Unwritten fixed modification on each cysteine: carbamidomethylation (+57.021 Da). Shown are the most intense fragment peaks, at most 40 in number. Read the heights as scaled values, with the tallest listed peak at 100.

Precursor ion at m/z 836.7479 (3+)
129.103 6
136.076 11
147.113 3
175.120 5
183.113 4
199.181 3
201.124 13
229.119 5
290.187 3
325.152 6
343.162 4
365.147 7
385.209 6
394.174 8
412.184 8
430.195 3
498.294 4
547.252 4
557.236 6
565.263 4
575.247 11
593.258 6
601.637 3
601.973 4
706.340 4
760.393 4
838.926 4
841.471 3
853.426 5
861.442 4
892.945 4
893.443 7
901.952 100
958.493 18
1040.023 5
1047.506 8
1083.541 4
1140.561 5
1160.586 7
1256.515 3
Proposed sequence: EVNSYIPGEGHNLQEHSIVMVR, probability 0.90
Modifications: none; Molecular formula: C108H170N32O35S; Calculated monoisotopic mass: 2507.2227 Da; Precursor error: -0.3 ppm; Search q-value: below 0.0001
Identified fragments:
ion	m/z
y1 +R	175.120
y7	841.471
y13(2+)	760.393
y15(2+) +GE	853.426
y16(2+) +P	901.952
y17(2+) +I	958.493
y18(2+) +Y	1040.023
y19(2+) +S	1083.541
y20(2+) +N	1140.561
b2 +EV	229.119
b3 +N	343.162
b4 +S	430.195
b5 +Y	593.258
b6 +I	706.340
y16-H2O(2+)	892.945
y16-NH3(2+)	893.443
b3-H2O	325.152
b4-H2O	412.184
b5-H2O	575.247
a2	201.124
a5	565.263
int NSY	365.147
imm Y	136.076

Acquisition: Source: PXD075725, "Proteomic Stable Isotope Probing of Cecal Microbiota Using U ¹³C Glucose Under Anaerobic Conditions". Conditions of this sample: organism: mouse cecal microbiota; treatment: 100% U-13C glucose labelling; medium: deoxygenated M9 medium with 0.3 g/L sodium thioglycolate; setting: anaerobic incubation. Peptides were produced with trypsin as the protease. Fragment spectra were generated by HCD and measured on Orbitrap Fusion Lumos.